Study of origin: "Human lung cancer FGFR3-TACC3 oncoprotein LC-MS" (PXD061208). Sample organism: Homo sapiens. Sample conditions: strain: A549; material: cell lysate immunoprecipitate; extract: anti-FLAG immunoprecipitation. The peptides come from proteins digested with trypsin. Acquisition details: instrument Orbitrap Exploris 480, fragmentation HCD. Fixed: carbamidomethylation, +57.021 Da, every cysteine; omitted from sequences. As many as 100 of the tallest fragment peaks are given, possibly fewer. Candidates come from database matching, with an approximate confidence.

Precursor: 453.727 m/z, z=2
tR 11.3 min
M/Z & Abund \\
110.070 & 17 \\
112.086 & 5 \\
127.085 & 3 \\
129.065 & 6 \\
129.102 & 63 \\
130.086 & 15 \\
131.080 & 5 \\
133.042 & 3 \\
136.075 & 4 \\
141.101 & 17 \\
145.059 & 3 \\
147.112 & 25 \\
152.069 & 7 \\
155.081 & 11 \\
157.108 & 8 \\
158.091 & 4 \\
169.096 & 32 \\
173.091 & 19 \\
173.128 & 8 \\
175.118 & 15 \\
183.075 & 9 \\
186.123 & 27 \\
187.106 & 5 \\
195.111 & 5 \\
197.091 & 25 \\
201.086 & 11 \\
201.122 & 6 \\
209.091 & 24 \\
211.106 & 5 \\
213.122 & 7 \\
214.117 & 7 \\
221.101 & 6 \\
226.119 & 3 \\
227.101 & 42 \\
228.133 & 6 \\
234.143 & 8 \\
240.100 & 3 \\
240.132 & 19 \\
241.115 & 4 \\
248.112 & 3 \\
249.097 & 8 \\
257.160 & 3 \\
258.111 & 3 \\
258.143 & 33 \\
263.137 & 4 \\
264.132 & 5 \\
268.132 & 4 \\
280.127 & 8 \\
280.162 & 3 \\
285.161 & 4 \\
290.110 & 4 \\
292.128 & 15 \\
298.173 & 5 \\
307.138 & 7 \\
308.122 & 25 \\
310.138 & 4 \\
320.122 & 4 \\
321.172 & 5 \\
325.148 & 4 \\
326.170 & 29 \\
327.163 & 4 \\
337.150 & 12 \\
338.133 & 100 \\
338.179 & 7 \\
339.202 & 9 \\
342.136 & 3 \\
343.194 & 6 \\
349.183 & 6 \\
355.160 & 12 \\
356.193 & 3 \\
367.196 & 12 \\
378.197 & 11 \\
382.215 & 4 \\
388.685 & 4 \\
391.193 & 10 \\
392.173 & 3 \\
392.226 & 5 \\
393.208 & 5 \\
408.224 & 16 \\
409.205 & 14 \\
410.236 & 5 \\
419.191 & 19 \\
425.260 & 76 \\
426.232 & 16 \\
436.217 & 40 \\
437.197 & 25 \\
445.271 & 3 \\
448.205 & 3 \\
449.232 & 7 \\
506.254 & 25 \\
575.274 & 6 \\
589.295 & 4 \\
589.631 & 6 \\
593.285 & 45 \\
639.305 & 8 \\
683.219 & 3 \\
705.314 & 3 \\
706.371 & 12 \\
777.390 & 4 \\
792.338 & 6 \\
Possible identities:
#1 EALSGAGSSK - 99%
Modifications: none
Elemental formula: C36H63N11O16
Matched intensity: 21%
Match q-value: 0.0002
From protein: Chromodomain-helicase-DNA-binding protein 1 (CHD1, O14646)
Position in protein: 1321-1330
Precursor neutral mass: 905.439 Da
Annotation: 129.102 = y1-18, 130.086 = y1-17, 147.112 = y1, 173.091 = a2, 183.075 = b2-18, 201.086 = b2, 234.143 = y2, 321.172 = y3, 378.197 = y4, 449.232 = y5, 506.254 = y6, 575.274 = y7-18, 593.285 = y7, 706.371 = y8